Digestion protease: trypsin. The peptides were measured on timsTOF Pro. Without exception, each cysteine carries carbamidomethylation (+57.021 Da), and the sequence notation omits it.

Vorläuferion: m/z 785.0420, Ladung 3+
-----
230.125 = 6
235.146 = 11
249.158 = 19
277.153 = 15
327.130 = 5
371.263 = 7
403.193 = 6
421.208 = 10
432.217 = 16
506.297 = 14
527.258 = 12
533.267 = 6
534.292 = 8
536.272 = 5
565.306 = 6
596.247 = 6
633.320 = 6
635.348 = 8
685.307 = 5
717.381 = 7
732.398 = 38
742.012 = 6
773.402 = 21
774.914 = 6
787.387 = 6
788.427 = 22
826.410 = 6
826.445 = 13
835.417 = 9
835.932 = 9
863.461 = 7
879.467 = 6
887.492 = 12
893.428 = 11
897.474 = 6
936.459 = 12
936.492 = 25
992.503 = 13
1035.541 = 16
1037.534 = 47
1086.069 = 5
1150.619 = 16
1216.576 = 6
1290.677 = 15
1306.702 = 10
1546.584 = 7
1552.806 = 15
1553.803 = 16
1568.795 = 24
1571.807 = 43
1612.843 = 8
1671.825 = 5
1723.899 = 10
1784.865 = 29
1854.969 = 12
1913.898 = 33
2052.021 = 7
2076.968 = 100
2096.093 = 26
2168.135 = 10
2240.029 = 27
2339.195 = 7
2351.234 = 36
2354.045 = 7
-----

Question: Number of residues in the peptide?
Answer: 19 residues in total.

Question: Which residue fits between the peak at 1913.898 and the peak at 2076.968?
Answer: For a gap of 163.070, the match is tyrosine (Y), with residue mass 163.063.

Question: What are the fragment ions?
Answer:
- a2, 249.158
- b2, 277.153
- y4, 565.306
- y6, 773.402
- y14-18^2+, 826.410
- y14^2+, 835.417
- y7, 936.459
- y8, 1035.541
- y11, 1306.702
- y13, 1568.795
- y15, 1784.865
- y16, 1913.898
- y17, 2076.968
- y18, 2240.029

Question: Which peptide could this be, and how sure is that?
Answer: IYYEDTDFTGIVYHANYLR
Reliability: confident
Another precursor seems to contribute: YVSAITGFPVQFNK, charge 2, m/z 785.92; its peaks: b4 421.208, b5 534.292, y5 635.348, y6 732.398, y7 879.467, y8 936.492, y9 1037.534, y10 1150.619